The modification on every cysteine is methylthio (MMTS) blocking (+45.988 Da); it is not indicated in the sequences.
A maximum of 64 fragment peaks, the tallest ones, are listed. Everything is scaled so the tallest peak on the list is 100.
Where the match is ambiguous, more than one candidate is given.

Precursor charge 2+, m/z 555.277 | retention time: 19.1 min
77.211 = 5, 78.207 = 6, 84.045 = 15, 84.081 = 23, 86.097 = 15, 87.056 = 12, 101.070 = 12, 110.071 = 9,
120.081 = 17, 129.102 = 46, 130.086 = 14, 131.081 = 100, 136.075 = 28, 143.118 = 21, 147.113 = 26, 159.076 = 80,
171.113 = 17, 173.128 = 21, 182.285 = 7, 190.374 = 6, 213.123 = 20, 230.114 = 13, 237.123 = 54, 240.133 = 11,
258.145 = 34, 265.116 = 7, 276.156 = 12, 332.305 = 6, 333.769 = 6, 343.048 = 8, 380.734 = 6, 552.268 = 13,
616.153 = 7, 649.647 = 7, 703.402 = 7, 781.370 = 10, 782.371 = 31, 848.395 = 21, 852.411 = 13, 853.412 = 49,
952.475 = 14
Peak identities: y1 +K at 147.113, y2 +E at 276.156, y4 +FE at 552.268, y6 +TQ at 781.370, y7 +A at 852.411, b2 +SA at 159.076, b3 +V at 258.145, y1-H2O at 129.102, y1-NH3 at 130.086, b3-H2O at 240.133, a2 at 131.081, imm. E-H2O at 84.045, imm. K-NH3 at 84.081, imm. Q at 101.070, imm. F at 120.081
Matches:
1) SAVATQFEEK [confident]
Elemental formula: C48H76N12O18
Calculated monoisotopic mass: 1108.5401 Da
Explained intensity: 51%
Bond coverage: 6 of 9
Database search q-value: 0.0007
Protein: Uncharacterized protein LOC103508016 (LOC103508016, A0A1S3CZ45)
Protein's organism: Diaphorina citri
Measured neutral mass: 1108.539 Da

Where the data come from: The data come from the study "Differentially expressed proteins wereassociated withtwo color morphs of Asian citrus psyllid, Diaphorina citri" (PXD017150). organism=Diaphorina citri. Proteins were subjected to digestion with trypsin. The instrument used was Q Exactive.